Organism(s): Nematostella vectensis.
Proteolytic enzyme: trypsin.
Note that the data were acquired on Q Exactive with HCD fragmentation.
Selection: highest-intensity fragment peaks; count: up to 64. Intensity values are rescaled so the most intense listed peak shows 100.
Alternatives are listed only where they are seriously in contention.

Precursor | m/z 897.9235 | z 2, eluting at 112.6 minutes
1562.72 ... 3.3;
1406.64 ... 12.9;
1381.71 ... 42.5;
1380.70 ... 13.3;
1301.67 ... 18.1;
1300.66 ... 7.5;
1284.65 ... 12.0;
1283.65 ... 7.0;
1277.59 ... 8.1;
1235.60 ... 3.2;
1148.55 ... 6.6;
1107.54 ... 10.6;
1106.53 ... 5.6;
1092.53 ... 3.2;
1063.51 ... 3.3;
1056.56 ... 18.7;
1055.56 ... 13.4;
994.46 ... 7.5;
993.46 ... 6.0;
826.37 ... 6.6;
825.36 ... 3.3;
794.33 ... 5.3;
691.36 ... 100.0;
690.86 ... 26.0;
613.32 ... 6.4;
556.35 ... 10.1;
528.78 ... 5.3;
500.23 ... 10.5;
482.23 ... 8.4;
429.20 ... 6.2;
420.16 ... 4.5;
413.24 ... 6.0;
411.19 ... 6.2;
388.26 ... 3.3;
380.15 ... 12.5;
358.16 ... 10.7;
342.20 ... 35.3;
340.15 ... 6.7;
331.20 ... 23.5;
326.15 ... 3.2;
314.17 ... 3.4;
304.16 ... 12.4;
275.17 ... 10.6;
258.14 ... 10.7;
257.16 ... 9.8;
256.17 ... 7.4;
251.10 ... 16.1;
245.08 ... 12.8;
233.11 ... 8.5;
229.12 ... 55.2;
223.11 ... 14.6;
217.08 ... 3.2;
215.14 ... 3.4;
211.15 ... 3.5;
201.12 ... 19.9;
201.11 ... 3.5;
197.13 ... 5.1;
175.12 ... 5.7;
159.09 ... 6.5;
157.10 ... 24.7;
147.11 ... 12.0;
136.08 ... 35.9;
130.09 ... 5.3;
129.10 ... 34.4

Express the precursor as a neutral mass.
In daltons, 1793.832, from (m/z − 1.00728) × 2.

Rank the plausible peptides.
EDLAALEKDYEEVGVD
Probability correct: 0.99

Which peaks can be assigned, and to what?
136.08 → imm. Y
217.08 → a2
233.11 → y2
245.08 → b2
340.15 → b3-H2O
358.16 → b3
411.19 → b4-H2O
429.20 → b4
482.23 → b5-H2O
500.23 → b5
613.32 → b6
1148.55 → b10
1277.59 → b11
1406.64 → b12
1562.72 → b14

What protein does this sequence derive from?
Tubulin alpha chain (NEMVEDRAFT_v1g202466, A7RUT1), residues 423 to 438 (other genes whose proteins hold it: 11).